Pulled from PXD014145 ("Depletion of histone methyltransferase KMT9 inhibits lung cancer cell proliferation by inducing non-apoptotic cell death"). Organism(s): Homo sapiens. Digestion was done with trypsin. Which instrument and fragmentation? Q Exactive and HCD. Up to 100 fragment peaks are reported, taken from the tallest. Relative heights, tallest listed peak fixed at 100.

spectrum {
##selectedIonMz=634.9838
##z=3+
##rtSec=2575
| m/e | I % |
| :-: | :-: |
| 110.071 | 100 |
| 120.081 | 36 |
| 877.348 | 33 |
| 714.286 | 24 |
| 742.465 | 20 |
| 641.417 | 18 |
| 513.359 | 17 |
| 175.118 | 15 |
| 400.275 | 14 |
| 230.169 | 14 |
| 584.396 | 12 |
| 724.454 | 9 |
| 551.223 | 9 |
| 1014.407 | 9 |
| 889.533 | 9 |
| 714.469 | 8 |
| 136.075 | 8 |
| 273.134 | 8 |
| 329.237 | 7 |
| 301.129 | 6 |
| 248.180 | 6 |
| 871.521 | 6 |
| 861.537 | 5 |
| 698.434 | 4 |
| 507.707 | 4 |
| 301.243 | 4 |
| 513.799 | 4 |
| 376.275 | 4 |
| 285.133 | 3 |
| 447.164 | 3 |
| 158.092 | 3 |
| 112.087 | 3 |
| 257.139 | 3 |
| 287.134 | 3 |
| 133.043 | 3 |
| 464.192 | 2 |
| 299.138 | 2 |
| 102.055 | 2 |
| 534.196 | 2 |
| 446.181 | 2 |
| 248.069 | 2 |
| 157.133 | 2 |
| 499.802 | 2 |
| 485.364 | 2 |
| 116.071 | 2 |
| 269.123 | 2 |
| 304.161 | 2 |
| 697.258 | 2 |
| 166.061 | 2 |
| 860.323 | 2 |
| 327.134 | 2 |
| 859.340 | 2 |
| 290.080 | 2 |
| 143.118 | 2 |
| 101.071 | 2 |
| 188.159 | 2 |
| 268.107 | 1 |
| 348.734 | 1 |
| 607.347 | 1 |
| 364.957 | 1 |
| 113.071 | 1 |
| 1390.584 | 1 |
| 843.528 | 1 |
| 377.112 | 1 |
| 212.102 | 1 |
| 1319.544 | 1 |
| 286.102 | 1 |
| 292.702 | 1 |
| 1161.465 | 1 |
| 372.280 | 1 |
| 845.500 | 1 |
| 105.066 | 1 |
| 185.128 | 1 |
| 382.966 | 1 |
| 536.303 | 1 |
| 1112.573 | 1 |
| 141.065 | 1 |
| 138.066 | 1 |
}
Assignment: [TMT6plex]-VALAGTFHYYSC[Carbamidomethyl]ER
ID confidence: almost certain, 99%
Could also be: none close
Mods: a TMT 6/10/11-plex tag on the N-terminus and carbamidomethylation on C12; Calculated mass: 1901.9297 Da; Mass error: -0.1 ppm; Share of listed intensity explained: 90%; Backbone bonds with an ion: 13 of 13; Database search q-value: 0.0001; Protein's organism: Homo sapiens
Fragment assignments:
- 102.055: Imm-E
- 110.071: Imm-H
- 112.087: Imm-R-NH3
- 120.081: Imm-F
- 133.043: Imm-C(cam)
- 136.075: Imm-Y
- 157.133: internal AL-CO
- 158.092: y1-NH3
- 175.118: y1
- 185.128: internal AL
- 230.169: tag ion
- 248.069: internal SC[Carbamidomethyl]
- 257.139: internal FH-CO
- 273.134: internal HY-CO
- 285.133: internal FH
- 287.134: y2-NH3
- 290.080: internal C[Carbamidomethyl]E
- 299.138: internal YY-CO
- 301.129: internal HY
- 301.243: a1
- 304.161: y2
- 327.134: internal YY
- 329.237: b1
- 372.280: a2
- 377.112: internal SC[Carbamidomethyl]E
- 400.275: b2
- 446.181: y3-H2O
- 447.164: y3-NH3
- 464.192: y3
- 485.364: a3
- 507.707: y7(2+)
- 513.359: b3
- 513.799: b8(2+)
- 534.196: y4-NH3
- 551.223: y4
- 584.396: b4
- 641.417: b5
- 697.258: y5-NH3
- 714.286: y5
- 714.469: a6
- 724.454: b6-H2O
- 742.465: b6
- 859.340: y6-H2O
- 860.323: y6-NH3
- 861.537: a7
- 871.521: b7-H2O
- 877.348: y6
- 889.533: b7
- 1014.407: y7
- 1319.544: y10
- 1390.584: y11